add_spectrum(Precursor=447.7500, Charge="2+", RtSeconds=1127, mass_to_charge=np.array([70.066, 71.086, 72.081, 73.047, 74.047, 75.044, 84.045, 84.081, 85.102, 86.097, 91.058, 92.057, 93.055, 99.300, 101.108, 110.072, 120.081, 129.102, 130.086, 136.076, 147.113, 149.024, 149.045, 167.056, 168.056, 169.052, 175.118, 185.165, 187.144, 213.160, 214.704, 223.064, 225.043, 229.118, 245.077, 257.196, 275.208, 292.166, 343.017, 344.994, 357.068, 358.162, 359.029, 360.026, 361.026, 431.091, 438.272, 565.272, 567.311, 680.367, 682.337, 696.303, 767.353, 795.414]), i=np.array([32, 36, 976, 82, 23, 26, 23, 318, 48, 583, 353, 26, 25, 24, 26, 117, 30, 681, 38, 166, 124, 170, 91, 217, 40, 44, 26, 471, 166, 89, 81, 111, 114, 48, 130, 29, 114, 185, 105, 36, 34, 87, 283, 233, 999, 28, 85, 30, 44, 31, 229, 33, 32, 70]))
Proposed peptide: VLDEYKK
Confidence in the match: high
Modifications: none | Elemental formula: C41H67N9O13 | Monoisotopic mass: 893.4858 Da | Matched intensity: 50% | Neutral mass: 893.485 Da | Stretches of unproven order: none
What each peak is: 72.081 (immonium V), 84.045 (immonium E-H2O), 84.081 (immonium K-NH3), 86.097 (immonium L/I), 101.108 (immonium K), 129.102 (y1-H2O), 130.086 (y1-NH3), 136.076 (immonium Y), 147.113 (y1), 185.165 (a2), 213.160 (b2), 257.196 (y2-H2O), 275.208 (y2), 358.162 (internal LDE), 438.272 (y3), 567.311 (y4), 682.337 (y5), 795.414 (y6)

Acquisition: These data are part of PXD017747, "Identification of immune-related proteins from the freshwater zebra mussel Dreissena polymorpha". The sample was sourced from Dreissena polymorpha. Proteins were cut into peptides with trypsin. MS used: Q Exactive HF.